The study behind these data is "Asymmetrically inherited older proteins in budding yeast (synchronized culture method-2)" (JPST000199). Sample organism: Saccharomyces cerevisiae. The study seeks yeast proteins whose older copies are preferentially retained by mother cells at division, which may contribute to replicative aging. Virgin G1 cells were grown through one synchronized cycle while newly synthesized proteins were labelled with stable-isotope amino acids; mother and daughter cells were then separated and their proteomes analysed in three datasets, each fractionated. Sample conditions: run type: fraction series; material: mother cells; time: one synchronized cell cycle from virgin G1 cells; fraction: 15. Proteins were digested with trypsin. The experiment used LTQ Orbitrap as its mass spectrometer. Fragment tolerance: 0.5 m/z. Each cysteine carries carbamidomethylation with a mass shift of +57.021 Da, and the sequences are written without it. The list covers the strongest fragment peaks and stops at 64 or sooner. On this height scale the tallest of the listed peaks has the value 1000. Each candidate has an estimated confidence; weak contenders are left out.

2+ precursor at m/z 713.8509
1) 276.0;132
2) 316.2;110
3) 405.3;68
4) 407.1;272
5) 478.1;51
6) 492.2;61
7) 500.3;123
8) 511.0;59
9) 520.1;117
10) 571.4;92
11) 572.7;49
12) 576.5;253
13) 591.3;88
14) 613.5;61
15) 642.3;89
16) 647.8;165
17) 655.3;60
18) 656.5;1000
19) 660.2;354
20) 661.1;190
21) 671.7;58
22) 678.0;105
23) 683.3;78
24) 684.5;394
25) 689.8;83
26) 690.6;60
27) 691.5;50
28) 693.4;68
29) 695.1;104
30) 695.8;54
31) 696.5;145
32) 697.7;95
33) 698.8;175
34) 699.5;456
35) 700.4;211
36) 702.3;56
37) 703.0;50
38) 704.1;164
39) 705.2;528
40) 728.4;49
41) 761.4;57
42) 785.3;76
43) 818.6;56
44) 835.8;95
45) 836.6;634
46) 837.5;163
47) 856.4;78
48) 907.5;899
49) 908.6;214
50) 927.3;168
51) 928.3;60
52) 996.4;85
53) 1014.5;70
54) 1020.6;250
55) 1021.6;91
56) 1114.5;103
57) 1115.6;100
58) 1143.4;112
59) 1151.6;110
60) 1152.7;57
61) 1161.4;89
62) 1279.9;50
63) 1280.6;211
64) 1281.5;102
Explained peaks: 500.3 (y4) | 571.4 (y5) | 642.3 (y6) | 699.5 (y7) | 836.6 (y8) | 907.5 (y9) | 1020.6 (y10) | 511.0 (y10²⁺) | 1151.6 (y11) | 576.5 (y11²⁺) | 656.5 (y12²⁺) | 276.0 (b2) | 407.1 (b3) | 520.1 (b4) | 591.3 (b5) | 728.4 (b6) | 785.3 (b7) | 856.4 (b8) | 927.3 (b9) | 1014.5 (b10) | 1161.4 (b11) | 818.6 (y8-H2O) | 996.4 (b10-H2O) | 1143.4 (b11-H2O) | 492.2 (a4) | 705.2 (prec-H2O²⁺) | 700.4 (y7 M+1) | 837.5 (y8 M+1) | 908.6 (y9 M+1) | 928.3 (b9 M+1) | 1021.6 (y10 M+1) | 1152.7 (y11 M+1)
Sequence: DCMIAHGAASFLK[+6.0201]
Conf.: 99%
Next best: n/a
Monoisotopic mass: 1425.6840 Da | Mass error: +2.3 ppm | Bond coverage: 11 of 12 | Source protein: DNA-directed RNA polymerase II subunit RPB2 (RPB2, P08518) | Residues: 1136-1148 | Taxon: Saccharomyces cerevisiae | Observed mass: 1425.687 Da | Order not fixed by the main ion series: L12-K13